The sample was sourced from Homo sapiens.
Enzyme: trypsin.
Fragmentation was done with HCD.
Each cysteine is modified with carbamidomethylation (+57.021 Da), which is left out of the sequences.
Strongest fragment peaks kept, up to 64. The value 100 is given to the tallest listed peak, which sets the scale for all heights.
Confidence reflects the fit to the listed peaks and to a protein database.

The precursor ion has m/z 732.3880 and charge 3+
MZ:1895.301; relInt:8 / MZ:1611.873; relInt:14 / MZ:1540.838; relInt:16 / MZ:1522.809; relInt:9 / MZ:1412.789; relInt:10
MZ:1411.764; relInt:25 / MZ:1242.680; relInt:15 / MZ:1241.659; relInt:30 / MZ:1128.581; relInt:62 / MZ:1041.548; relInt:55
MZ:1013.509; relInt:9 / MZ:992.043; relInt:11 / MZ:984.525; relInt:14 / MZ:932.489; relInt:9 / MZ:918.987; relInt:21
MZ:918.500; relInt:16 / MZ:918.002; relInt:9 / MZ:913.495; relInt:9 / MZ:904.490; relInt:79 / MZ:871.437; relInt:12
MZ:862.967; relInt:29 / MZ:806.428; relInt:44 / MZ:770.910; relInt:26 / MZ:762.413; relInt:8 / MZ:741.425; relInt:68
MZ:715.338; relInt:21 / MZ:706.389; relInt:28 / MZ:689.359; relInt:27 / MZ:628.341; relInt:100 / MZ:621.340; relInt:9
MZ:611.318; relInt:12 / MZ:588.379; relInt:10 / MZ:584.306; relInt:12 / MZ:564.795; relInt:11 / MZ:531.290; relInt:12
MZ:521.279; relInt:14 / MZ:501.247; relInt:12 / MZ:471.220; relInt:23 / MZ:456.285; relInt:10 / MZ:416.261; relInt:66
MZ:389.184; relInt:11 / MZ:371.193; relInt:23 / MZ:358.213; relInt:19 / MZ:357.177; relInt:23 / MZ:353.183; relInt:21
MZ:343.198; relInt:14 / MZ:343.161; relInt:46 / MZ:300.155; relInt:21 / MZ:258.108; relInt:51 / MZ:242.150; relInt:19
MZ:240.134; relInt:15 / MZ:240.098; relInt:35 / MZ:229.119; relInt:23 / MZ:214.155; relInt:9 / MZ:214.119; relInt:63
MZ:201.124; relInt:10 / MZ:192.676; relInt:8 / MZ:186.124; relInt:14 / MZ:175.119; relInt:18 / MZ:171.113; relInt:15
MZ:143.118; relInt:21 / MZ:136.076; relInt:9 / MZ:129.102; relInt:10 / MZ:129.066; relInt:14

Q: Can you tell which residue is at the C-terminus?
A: Residue: arginine (R).

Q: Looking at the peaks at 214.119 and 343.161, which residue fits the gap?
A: The gap is 129.042, which matches glutamate (E), residue mass 129.043.

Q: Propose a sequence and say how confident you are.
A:
* [Carbamyl]-AVEQLAEGLLSHYLPDLQR (99%)

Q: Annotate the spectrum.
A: 136.076 -> imm Y | 143.118 -> int. GL-CO | 171.113 -> int. GL | 175.119 -> y_1 | 186.124 -> a_2 | 201.124 -> int. LS | 214.119 -> b_2 | 214.155 -> int. QL-CO | 229.119 -> int. VE | 240.098 -> int. EQ-H2O | 242.150 -> int. QL | 258.108 -> int. EQ | 300.155 -> int. EGL | 343.161 -> b_3 | 353.183 -> int. EQL-H2O | 357.177 -> int. VEQ | 371.193 -> int. EQL | 416.261 -> y_3 | 471.220 -> b_4 | 501.247 -> int. LSHY | 521.279 -> y_8²⁺ | 531.290 -> y_4 | 564.795 -> y_9²⁺ | 584.306 -> b_5 | 611.318 -> y_5-NH3 | 621.340 -> y_10²⁺ | 628.341 -> y_5 | 706.389 -> y_12²⁺ | 741.425 -> y_6 | 770.910 -> y_13²⁺ | 806.428 -> y_14²⁺ | 862.967 -> y_15²⁺ | 904.490 -> y_7 | 918.002 -> y_16-H2O²⁺ | 918.500 -> y_16-H2O²⁺ isotope | 1041.548 -> y_8 | 1128.581 -> y_9 | 1241.659 -> y_10 | 1411.764 -> y_12 | 1522.809 -> y_13-H2O